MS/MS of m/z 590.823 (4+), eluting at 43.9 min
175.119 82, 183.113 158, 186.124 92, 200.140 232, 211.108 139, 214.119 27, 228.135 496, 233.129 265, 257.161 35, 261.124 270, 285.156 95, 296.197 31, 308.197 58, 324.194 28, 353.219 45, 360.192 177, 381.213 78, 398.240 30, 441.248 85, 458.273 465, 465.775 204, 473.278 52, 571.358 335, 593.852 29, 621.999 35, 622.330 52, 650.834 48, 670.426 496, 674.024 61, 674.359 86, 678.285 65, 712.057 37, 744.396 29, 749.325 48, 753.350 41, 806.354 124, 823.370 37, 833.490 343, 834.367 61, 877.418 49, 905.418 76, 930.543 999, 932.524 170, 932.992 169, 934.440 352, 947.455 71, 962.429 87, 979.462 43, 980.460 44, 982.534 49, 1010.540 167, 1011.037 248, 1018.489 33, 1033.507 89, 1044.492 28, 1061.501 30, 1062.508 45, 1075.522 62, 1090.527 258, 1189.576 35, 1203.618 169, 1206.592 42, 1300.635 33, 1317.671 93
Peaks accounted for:
| m/z | ion |
|---|---|
| 175.119 | y1 |
| 186.124 | int GK |
| 200.140 | a2 |
| 211.108 | b2-17 |
| 214.119 | int GVG |
| 228.135 | b2 |
| 233.129 | int PY-28 |
| 257.161 | y2-17 |
| 261.124 | int PY |
| 285.156 | int NLG |
| 324.194 | b3-17 |
| 360.192 | int PYV |
| 381.213 | b4-17 |
| 398.240 | b4 |
| 441.248 | y4-17 |
| 458.273 | y4 |
| 465.775 | y8^2+ |
| 473.278 | int PYVL |
| 571.358 | y5 |
| 593.852 | y11^2+ |
| 621.999 | y17^3+ |
| 622.330 | y17^3+ isotope |
| 670.426 | y6 |
| 674.024 | y19^3+ |
| 674.359 | y19^3+ isotope |
| 833.490 | y7 |
| 930.543 | y8 |
| 1010.540 | y19^2+ |
| 1011.037 | y19^2+ isotope |
Likeliest peptide: INLGVGAYRDDAGKPYVLPSVR (prob. 99%)
Elemental formula: C106H170N30O31
Explained intensity: 67%
Protein match: Aspartate aminotransferase (FUG_LOCUS296850, A0A4U9FAG3)
Taxon: Gibberella zeae
Observed mass: 2359.263 Da

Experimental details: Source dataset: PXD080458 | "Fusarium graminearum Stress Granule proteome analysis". Taxon: Fusarium graminearum. Experimental condition: extract: stress granule-enriched fraction. Proteins were proteolysed with trypsin. Instrument used: Q Exactive.